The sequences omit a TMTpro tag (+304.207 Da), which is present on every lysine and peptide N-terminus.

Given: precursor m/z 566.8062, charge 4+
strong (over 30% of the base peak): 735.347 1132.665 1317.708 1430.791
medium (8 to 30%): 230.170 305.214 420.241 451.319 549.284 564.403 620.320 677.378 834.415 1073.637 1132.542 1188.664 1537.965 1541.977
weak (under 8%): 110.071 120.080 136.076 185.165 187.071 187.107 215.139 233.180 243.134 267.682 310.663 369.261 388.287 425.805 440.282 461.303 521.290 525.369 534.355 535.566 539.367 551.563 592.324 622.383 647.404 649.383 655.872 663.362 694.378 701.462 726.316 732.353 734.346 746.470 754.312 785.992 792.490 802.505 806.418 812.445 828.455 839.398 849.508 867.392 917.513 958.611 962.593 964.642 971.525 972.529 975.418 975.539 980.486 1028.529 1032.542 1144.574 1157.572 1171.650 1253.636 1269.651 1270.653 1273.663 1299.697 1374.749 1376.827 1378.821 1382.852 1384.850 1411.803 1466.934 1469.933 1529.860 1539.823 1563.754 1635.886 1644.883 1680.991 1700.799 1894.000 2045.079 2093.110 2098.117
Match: DEADVLEDDRTHIK (prob. 99%)
Modified residues: only the fixed ones; Elemental formula: C84[13C]14H160N22[15N]4O34; Theoretical neutral mass: 2263.1941 Da; Precursor mass error: +0.7 ppm; Bonds covered: 13 of 13; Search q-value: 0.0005; Measured neutral mass: 2263.196 Da; Stretches of unproven order: none
Fragment ions: 110.07 [H immonium] | 187.07 [int. AD] | 215.14 [int. LE-CO] | 243.13 [int. LE] | 305.21 [intact tag] | 420.24 [b1] | 451.32 [y1] | 521.29 [a2] | 549.28 [b2] | 564.40 [y2] | 592.32 [a3] | 620.32 [b3] | 701.46 [y3] | 735.35 [b4] | 802.51 [y4] | 806.42 [a5] | 834.42 [b5] | 958.61 [y5] | 1073.64 [y6] | 1188.66 [y7] | 1299.70 [y8-H2O] | 1317.71 [y8] | 1430.79 [y9] | 1529.86 [y10] | 1563.75 [b11] | 1644.88 [y11] | 1700.80 [b12]

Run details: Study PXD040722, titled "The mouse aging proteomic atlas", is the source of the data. Organism: Mus musculus. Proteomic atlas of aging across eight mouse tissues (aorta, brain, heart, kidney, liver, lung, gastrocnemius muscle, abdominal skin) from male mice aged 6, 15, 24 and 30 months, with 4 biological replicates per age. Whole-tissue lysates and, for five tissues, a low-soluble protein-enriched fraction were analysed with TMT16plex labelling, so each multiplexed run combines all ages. The enzyme used for digestion was trypsin. The instrument used was Orbitrap Fusion Lumos.